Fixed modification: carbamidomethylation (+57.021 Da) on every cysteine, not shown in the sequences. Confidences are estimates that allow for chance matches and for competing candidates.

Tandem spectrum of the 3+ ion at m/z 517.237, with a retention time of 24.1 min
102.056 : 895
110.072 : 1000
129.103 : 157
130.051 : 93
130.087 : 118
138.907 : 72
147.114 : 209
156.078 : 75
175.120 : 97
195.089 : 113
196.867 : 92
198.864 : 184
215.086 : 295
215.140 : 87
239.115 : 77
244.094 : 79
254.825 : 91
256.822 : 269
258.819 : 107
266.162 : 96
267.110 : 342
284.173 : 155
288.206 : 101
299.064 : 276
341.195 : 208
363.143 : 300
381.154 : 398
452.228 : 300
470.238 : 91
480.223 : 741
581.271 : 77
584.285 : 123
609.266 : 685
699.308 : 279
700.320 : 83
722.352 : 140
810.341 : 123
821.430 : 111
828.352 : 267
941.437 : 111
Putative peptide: HENVELEDNEGHK
Confidence in the match: high
Runners-up: none found
Mods: none | Elemental formula: C63H96N20O26 | Intensity explained: 78% | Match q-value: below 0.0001 | Source protein: Septin CDC11 (CDC11, G1UB61) | Species: Candida albicans | Precursor neutral mass: 1548.689 Da | Order not shown by the fragments: H1-E2
Peak annotations: H immonium (110.072), E immonium (102.056), b(4) (480.223), b(5) (609.266), b(3) (381.154), b(2) (267.110), b(3)-H2O (363.143), y(4)-H2O (452.228), y(6) (699.308), y(7) (828.352), y(1) (147.114), y(3) (341.195), y(1)-H2O (129.103), y(2) (284.173), b(6) (722.352), y(7)-H2O (810.341), y(5) (584.285), y(1)-NH3 (130.087), internal-GH (195.089), y(8) (941.437), y(2)-H2O (266.162), y(4) (470.238), internal-EN (244.094), a(2) (239.115), a(5) (581.271)

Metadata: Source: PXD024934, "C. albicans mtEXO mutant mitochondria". Taxonomy: Candida albicans. Conditions of this sample: material: isolated mitochondria; extract: FASP trypsin digest. Digestion was done with trypsin. Spectra were acquired by HCD fragmentation; the instrument was LTQ Orbitrap Elite.